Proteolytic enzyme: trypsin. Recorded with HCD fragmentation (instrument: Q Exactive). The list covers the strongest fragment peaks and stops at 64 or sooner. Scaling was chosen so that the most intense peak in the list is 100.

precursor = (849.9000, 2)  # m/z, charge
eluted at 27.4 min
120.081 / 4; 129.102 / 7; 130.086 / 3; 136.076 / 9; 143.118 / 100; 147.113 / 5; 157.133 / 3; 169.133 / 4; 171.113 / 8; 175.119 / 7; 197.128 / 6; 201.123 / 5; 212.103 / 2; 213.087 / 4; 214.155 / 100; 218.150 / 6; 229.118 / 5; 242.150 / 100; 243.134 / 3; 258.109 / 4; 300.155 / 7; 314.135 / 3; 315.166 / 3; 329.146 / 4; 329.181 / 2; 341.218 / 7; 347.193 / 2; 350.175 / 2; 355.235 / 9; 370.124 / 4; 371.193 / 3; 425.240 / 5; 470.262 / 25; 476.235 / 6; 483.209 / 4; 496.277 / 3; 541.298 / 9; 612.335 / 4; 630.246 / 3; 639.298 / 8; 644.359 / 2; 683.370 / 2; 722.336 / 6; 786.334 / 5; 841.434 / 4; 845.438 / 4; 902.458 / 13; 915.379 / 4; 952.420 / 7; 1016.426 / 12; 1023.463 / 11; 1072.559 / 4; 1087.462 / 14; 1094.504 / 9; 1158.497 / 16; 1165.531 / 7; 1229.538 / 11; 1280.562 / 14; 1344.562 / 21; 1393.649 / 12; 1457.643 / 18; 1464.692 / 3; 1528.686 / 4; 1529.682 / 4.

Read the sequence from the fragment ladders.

The precursor at m/z 849.9000, charge 2+, has a neutral mass of 1697.785 Da.

We read the y series from the C-terminus, starting from water plus a proton (19.018):
y1 147.113: +128.095 = K
y2 218.150: +71.037 = A
y3 347.193: +129.043 = E
y4 476.235: +129.042 = E
y5 639.298: +163.063 = Y
y6 786.334: +147.036 = M(+15.99)
y7 915.379: +129.045 = E
y8 1016.426: +101.047 = T
y9 1087.462: +71.036 = A
y10 1158.497: +71.035 = A
y11 1229.538: +71.041 = A
y12 1344.562: +115.024 = D
y13 1457.643: +113.081 = L/I
y14 1528.686: +71.043 = A
From the final y ion to the whole peptide (MH+): 170.11 = L/I with the terminal +57.02

Reading the b ions from the N-terminus, with a proton (1.007) as the start:
b1 171.113: +170.106 = L/I with the terminal +57.02
b2 242.150: +71.037 = A
b3 355.235: +113.085 = L/I
b4 470.262: +115.027 = D
b5 541.298: +71.036 = A
b6 612.335: +71.037 = A
b7 683.370: +71.035 = A

[Carbamidomethyl]-LAIDAAATEM[Oxidation]YEEAK matches; calculated mass 1697.782 Da. The steps do not tell L from I, so the letters chosen there are not shown by the ladders.

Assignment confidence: highly likely
Peak assignments:
- 147.113: y1
- 218.150: y2
- 347.193: y3
- 476.235: y4
- 639.298: y5
- 786.334: y6
- 915.379: y7
- 1016.426: y8
- 1087.462: y9
- 1158.497: y10
- 1229.538: y11
- 1344.562: y12
- 1457.643: y13
- 1528.686: y14
- 171.113: b1
- 242.150: b2
- 355.235: b3
- 470.262: b4
- 541.298: b5
- 612.335: b6
- 683.370: b7
- 129.102: y1-H2O
- 130.086: y1-NH3
- 201.123: y2-NH3
- 329.181: y3-H2O
- 722.336: y6-CH4SO
- 952.420: y8-CH4SO
- 1023.463: y9-CH4SO
- 1094.504: y10-CH4SO
- 1165.531: y11-CH4SO
- 1280.562: y12-CH4SO
- 1393.649: y13-CH4SO
- 1464.692: y14-CH4SO
- 143.118: a1
- 214.155: a2
- 229.118: int ID
- 258.109: int DAA
- 300.155: int AID
- 315.166: int AAAT
- 329.146: int DAAA
- 371.193: int AIDA
- 136.076: imm Y
- 1529.682: y14 iso1